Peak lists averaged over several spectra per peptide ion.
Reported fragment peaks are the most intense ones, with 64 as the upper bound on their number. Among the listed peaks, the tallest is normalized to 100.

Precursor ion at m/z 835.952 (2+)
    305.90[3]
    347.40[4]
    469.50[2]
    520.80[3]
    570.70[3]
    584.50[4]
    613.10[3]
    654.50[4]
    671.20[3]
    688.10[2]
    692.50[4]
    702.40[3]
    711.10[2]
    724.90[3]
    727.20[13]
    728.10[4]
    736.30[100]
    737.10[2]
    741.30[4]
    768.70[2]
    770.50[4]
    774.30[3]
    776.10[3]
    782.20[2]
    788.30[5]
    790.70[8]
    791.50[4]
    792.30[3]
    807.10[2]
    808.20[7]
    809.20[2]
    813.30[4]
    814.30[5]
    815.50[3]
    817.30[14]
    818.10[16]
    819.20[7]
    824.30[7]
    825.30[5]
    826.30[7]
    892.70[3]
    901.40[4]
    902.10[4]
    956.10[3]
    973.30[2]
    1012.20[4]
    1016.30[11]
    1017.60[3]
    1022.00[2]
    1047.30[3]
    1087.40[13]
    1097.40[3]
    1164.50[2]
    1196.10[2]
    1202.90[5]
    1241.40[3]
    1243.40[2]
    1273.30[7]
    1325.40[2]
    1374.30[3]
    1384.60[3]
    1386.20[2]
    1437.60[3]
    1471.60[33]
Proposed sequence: AKPTADADIEQALLSK (prob. 99%)
Calculated monoisotopic mass: 1669.8887 Da
Explained intensity: 46%
Bond coverage: 7 of 15
From protein: ATP-dependent helicase fft2 (fft2, O74842)
Protein positions: 745-760
Order taken from the database: A1-K2, P3-D6, Q11-L14, S15-K16
Ions assigned:
788.30: y_7
901.40: y_8
1016.30: y_9
1087.40: y_10
1471.60: y_14
736.30: y_14++
1012.20: b_10
1437.60: b_14
727.20: y_14-H2O++

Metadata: Sample source (organism): Schizosaccharomyces pombe. MS2 fragmentation method: CID. Expect fragment mass errors of up to 0.5 m/z.